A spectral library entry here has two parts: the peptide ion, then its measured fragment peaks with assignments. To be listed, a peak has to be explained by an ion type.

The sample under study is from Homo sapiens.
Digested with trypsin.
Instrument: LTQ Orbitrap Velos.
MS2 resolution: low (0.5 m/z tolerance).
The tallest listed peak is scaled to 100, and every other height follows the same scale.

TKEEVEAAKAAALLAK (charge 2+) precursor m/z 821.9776
568.3 19 y6-H2O
657.4 45 y7
698.2 100 b6-H2O
699.0 35 b6-H2O isotope
707.2 43 y14²⁺
713.3 22 b14²⁺
716.1 28 b6
749.0 36 b15²⁺
813.2 36 p-H2O²⁺
856.3 58 y9
858.3 26 b8
910.4 20 y10-NH3
927.5 50 y10
986.2 30 b9
1056.8 36 y11
1057.6 20 y11 isotope
1128.5 35 b11
1155.3 23 y12
1312.5 38 b13
1395.7 24 y14-H2O
1413.9 21 y14
1425.6 21 b14
Estimated confidence: 0.99

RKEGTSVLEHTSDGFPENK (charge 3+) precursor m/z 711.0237
261.1 30 y2
487.2 57 y4
557.4 35 y10-H2O²⁺
569.5 92 b10²⁺
619.8 24 b11²⁺
687.4 18 y12²⁺
691.2 75 y6
692.4 20 y6 isotope
806.1 20 y7
822.7 100 b15²⁺
871.5 22 b8 or b16²⁺
893.4 34 y8
927.1 87 b17-H2O²⁺
936.1 84 b17²⁺
994.4 42 y9
995.4 19 y9 isotope
1000.4 37 b9
1001.4 18 b9 isotope
Estimated confidence: 0.99

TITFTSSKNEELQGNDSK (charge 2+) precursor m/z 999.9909
520.2 49 y5
648.4 28 y6
768.9 34 y14²⁺ or b14²⁺
872.3 32 y8-H2O
893.4 100 y16²⁺
990.8 43 p-H2O²⁺
1091.6 28 b10-H2O
1092.4 33 b10-NH3
1109.7 36 b10
1133.5 31 y10
1238.4 36 b11
1348.6 28 y12
1435.6 92 y13
1766.0 60 b16
1766.9 40 b16 isotope
Estimated confidence: 0.99